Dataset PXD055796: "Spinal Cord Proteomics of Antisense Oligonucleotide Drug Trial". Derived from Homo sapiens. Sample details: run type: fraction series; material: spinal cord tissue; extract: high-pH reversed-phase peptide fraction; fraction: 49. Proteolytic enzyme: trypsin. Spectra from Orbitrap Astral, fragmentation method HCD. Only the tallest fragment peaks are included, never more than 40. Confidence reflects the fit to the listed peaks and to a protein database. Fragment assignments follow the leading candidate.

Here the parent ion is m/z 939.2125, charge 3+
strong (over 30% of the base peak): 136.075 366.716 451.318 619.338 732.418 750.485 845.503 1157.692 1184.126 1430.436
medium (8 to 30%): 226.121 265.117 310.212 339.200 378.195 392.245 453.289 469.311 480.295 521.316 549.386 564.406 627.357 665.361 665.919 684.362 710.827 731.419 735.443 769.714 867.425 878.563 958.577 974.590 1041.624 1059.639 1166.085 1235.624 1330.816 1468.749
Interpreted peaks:
- y1+, 451.318
- y2+, 564.406
- y3+, 750.485
- b4+, 619.338
- b5+, 732.418
- b6+, 845.503
- b7+, 958.577
- b8+, 1059.639
- y5-NH3+, 974.590
- b8-H2O+, 1041.624
- PQ internal, 226.121
- TY internal, 265.117
- PQL internal, 339.200
- immonium Y, 136.075
Proposed sequence: [TMTpro]-AGADIIITYYTPQLLQWLK[TMTpro]
Probability: 0.90
Mods: a TMTpro tag on the N-terminus and a TMTpro tag on K19
Molecular formula: C122[13C]14H213N25[15N]4O34
Mass error: -0.9 ppm
Bonds covered: 8 of 18
Protein match: Delta-aminolevulinic acid dehydratase (ALAD, P13716)
Protein's organism: Homo sapiens
Measured neutral mass: 2814.616 Da
Residues the ladder does not order: A1-D4, Y9-Q16